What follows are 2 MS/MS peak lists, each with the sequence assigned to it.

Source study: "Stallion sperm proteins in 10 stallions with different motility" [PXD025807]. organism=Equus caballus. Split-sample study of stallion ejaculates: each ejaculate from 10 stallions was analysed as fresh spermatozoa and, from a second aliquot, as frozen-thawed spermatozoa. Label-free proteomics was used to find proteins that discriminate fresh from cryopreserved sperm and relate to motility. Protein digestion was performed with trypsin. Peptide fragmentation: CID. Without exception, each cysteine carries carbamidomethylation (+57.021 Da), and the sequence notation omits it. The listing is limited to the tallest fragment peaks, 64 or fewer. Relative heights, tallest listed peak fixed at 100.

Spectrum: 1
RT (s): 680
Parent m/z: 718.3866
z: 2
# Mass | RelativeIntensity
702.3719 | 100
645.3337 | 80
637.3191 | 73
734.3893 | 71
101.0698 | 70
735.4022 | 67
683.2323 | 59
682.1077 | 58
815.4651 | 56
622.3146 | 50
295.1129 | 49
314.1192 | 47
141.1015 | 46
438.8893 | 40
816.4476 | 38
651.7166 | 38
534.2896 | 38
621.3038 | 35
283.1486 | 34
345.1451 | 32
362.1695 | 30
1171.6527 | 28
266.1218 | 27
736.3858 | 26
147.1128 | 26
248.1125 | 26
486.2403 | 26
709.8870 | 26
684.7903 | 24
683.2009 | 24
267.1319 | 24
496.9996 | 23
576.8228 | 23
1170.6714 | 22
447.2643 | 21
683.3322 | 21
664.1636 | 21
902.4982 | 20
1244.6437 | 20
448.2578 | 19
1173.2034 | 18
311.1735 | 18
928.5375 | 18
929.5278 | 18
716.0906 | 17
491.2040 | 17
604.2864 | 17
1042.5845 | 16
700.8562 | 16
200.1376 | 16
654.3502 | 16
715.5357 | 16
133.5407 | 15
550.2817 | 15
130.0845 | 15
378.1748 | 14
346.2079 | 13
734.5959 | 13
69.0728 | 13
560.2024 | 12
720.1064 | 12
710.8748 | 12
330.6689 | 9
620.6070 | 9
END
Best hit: GAHQNIIPASTGAAK
Chance of being right: 99%
Next best: n/a
Formula: C61H102N20O20
Matched intensity: 39%
From protein: Glyceraldehyde-3-phosphate dehydrogenase (GAPDHS, A0A3Q2LU41)
Neutral mass: 1434.759 Da
Peaks accounted for: 702.3719 [y8]; 645.3337 [b14++]; 734.3893 [b7]; 101.0698 [a2]; 815.4651 [y9]; 534.2896 [y6]; 621.3038 [b6]; 266.1218 [b3]; 147.1128 [y1]; 248.1125 [b3-H2O]; 709.8870 [precursor-NH3++]; 576.8228 [y12-H2O++]; 447.2643 [y5]; 902.4982 [b9]; 928.5375 [y10]; 491.2040 [b5-NH3]; 604.2864 [b6-NH3]; 1042.5845 [y11]; 200.1376 [y2-H2O]; 654.3502 [y13++]; 130.0845 [y1-NH3]; 346.2079 [y4]

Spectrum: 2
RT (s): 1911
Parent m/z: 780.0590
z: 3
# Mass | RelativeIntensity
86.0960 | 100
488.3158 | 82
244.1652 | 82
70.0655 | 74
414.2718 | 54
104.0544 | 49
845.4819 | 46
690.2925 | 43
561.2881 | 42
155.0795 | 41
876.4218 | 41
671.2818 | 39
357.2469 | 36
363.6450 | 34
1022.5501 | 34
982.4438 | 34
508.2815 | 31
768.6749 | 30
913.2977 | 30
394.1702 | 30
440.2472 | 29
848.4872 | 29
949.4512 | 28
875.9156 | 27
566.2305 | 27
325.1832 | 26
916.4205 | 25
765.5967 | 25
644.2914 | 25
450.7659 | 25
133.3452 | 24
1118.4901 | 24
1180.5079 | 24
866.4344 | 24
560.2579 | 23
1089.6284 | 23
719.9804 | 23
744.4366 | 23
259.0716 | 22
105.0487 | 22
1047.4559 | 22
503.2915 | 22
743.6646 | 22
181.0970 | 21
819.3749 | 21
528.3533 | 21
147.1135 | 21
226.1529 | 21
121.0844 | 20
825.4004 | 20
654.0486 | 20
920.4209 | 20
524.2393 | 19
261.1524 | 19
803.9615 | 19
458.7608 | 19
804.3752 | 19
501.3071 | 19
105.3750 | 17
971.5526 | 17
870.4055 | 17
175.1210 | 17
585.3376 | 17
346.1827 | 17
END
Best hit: VAMQDATAQMAMLQFISSGLPK
Chance of being right: 90%
Next best: n/a
Formula: C101H168N26O31S3
Matched intensity: 30%
From protein: Aconitate hydratase, mitochondrial (ACO2, A0A9L0RDF4)
Neutral mass: 2337.155 Da
Peaks accounted for: 86.0960 [L/I immonium]; 244.1652 [y2]; 70.0655 [P immonium]; 414.2718 [y4]; 104.0544 [M immonium]; 357.2469 [y3]; 848.4872 [y8]; 916.4205 [b9]; 1118.4901 [b11]; 1089.6284 [y10]; 1047.4559 [b10]; 147.1135 [y1]; 226.1529 [y2-H2O]; 501.3071 [y5]